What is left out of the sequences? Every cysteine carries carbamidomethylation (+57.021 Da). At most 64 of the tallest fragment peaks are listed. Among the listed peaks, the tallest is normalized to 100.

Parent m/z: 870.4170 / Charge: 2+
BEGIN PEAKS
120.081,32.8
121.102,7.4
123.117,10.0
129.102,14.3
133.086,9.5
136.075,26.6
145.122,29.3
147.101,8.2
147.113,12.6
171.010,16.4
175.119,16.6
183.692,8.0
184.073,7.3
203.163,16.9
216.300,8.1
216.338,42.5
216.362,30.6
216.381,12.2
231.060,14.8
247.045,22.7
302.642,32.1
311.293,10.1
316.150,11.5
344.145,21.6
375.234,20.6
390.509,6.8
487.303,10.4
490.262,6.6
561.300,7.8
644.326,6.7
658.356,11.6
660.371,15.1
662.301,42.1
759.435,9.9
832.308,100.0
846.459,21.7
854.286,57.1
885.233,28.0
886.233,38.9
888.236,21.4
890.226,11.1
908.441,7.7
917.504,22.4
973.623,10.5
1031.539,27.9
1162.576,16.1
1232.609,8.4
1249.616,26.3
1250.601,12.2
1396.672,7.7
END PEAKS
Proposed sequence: DDLFSMNASVVADLSR
Confidence in the match: confident, 99%
PTMs: none; Molecular formula: C73H118N20O27S; Precursor mass error: -0.1 ppm; Explained intensity: 29%; Cleavages seen: 13 of 15; Measured neutral mass: 1738.819 Da; Residues the ladder does not order: L14-S15
Annotation:
- 120.081: immonium F
- 175.119: y1
- 231.060: b2
- 316.150: a3
- 344.145: b3
- 375.234: y3
- 490.262: y4
- 561.300: y5
- 660.371: y6
- 759.435: y7
- 846.459: y8
- 917.504: y9
- 1031.539: y10
- 1162.576: y11
- 1232.609: y12-NH3
- 1249.616: y12
- 1396.672: y13

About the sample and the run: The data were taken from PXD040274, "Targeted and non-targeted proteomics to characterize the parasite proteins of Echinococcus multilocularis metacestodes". Material from Echinococcus multilocularis was analysed. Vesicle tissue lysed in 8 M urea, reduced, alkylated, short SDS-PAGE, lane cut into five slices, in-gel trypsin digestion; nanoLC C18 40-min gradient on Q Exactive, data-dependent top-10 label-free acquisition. Conditions of this sample: material: metacestode vesicle tissue; method: nanoLC C18, Q Exactive, data-dependent label-free. Proteolysis: trypsin. MS/MS fragmentation: HCD.